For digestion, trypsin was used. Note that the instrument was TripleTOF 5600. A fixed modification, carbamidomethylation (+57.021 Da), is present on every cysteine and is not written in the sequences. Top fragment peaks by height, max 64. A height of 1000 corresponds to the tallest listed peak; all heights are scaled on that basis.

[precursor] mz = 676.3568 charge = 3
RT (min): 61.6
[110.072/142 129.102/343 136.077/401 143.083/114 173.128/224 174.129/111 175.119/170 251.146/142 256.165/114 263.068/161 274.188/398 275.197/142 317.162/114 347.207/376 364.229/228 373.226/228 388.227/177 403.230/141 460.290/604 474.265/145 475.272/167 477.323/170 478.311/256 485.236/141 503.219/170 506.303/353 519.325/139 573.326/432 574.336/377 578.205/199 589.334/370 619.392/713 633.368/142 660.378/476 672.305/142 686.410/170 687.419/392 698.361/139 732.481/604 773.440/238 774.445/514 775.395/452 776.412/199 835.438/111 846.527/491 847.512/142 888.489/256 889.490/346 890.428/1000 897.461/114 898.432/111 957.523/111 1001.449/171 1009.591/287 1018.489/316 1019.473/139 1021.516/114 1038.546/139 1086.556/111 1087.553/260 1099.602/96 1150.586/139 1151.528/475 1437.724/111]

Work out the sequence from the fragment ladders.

Since the precursor at m/z 676.3568 has charge 3+, its neutral mass is 2026.049 Da.

y series, read from the C-terminus, starting from water plus a proton (19.018):
y1 175.119: +156.101 = R
y3 347.207: +172.088 = a gap consistent with A + T
y4 460.290: +113.083 = L/I
y5 589.334: +129.044 = E
y6 660.378: +71.044 = A
y7 775.395: +115.017 = D
y8 890.428: +115.033 = D
y9 1018.489: +128.061 = Q
Between the last y ion and the whole peptide (MH+): 1008.57 = a gap, left open

b series from the N-terminal end, starting value H+ (1.007):
b2 143.083: +142.076 = a gap consistent with A + A
b3 256.165: +113.082 = L/I
b5 506.303: +250.138 = a gap consistent with H + L/I
b6 619.392: +113.089 = L/I
b7 732.481: +113.089 = L/I
b8 846.527: +114.046 = N
b9 1009.591: +163.064 = Y

These singly charged ions give only part of the sequence: [142.076 Da]L[250.138 Da]LLNYQDDAEL[172.088 Da]R. L is written for L/I.

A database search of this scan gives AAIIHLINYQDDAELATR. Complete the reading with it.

142.076: AA, 142.074 by calculation
250.138: IH, 250.143 by calculation
172.088: AT, 172.085 by calculation
Whole peptide: calculated 2026.048 Da, measured 2026.049.

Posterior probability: 99%
Peaks accounted for: 110.07: immonium H, 136.08: immonium Y, 143.08: b2, 175.12: y1, 256.17: b3, 347.21: y3, 460.29: y4, 477.32: internal IIHL, 506.30: b5, 589.33: y5, 619.39: b6, 660.38: y6, 732.48: b7, 775.40: y7, 846.53: b8, 890.43: y8, 1001.45: y9-NH3, 1009.59: b9, 1018.49: y9